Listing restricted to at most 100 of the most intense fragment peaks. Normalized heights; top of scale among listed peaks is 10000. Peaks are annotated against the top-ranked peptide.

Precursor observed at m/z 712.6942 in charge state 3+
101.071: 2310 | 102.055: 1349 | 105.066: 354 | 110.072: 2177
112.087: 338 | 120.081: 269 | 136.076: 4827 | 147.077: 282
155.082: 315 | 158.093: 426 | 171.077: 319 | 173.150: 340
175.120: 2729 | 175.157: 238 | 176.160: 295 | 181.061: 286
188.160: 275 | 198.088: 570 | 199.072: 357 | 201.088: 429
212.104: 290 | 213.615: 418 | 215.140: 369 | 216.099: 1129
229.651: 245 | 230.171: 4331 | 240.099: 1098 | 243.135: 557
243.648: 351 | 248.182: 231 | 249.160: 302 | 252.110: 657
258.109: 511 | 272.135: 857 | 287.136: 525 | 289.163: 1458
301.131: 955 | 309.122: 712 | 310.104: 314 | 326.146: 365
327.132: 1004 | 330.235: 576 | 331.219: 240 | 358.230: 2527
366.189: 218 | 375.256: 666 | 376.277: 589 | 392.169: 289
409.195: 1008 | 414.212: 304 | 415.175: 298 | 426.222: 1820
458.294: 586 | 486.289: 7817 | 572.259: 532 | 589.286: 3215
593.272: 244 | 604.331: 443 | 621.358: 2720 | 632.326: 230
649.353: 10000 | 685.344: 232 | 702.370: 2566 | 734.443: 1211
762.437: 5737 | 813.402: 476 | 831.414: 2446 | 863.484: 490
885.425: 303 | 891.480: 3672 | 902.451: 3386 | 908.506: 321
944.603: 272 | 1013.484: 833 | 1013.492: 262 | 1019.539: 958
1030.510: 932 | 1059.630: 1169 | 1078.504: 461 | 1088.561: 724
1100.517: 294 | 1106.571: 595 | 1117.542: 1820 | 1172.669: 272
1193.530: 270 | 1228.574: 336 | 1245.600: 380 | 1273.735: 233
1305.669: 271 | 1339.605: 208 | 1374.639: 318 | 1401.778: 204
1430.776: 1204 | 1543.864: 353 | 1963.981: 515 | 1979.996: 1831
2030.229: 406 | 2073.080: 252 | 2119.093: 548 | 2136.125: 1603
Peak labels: 175.12 = y1 +R, 289.16 = y2 +N, 426.22 = y3 +H, 213.62 = y3++, 589.29 = y4 +Y, 702.37 = y5 +I, 831.41 = y6 +E, 902.45 = y7 +A, 1030.51 = y8 +Q, 1117.54 = y9 +S, 1245.60 = y10 +Q, 1374.64 = y11 +E, 358.23 = b1 +(tmt)-Q, 486.29 = b2 +Q, 649.35 = b3 +Y, 762.44 = b4 +I, 891.48 = b5 +E, 1019.54 = b6 +Q, 1106.57 = b7 +S, 1305.67 = b9 +QA, 158.09 = y1-NH3, 272.14 = y2-NH3, 409.20 = y3-NH3, 572.26 = y4-NH3, 685.34 = y5-NH3, 813.40 = y6-H2O, 885.43 = y7-NH3, 1013.48 = y8-NH3, 1100.52 = y9-NH3, 1228.57 = y10-NH3, 632.33 = b3-NH3, 1088.56 = b7-H2O, 330.24 = a1, 458.29 = a2, 621.36 = a3, 734.44 = a4, 863.48 = a5, 198.09 = internal QS-H2O, 201.09 = internal AE, 215.14 = internal IE-CO, 216.10 = internal QS, 240.10 = internal EQ-H2O, 243.14 = internal IE, 252.11 = internal HN, 258.11 = internal EQ, 287.14 = internal SQA, 301.13 = internal YH, 414.21 = internal IYH, 415.18 = internal YHN, 101.07 = imm. Q, 102.06 = imm. E, 110.07 = imm. H, 112.09 = imm. R-NH3, 136.08 = imm. Y, 230.17 = tag ion
Proposed peptides:
* (tmt)-QQYIEQSQAEIYHNR (confidence 99%)
PTMs: a TMT 6/10/11-plex tag on the N-terminus; Formula: C90[13C]4H143N26[15N]O30; Calculated mass: 2135.0599 Da; Precursor mass error: +0.4 ppm; Intensity explained: 81%; Backbone bonds with an ion: 14 of 14; Protein match: Complex I assembly factor TIMMDC1, mitochondrial (TIMMDC1, Q9NPL8); Residues: 102-116; Species: Homo sapiens; Observed mass: 2135.061 Da; Order taken from the database: none

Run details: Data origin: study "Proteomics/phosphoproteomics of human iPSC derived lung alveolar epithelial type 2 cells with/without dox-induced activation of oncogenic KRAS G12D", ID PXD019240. This one is from Homo sapiens. Recorded for this sample: strain: iPSC line with NKX2-1 GFP and SFTPC tdTomato reporters; material: iPSC-derived alveolar epithelial type 2 cells; genotype: doxycycline-inducible KRAS G12D in AAVS1; extract: whole proteome; tmt mix: doxycycline vs vehicle. The proteins underwent trypsin digestion. MS/MS acquired on Q Exactive HF-X. Fragment m/z values are singly charged equivalents where a charge could be assigned, and as recorded otherwise.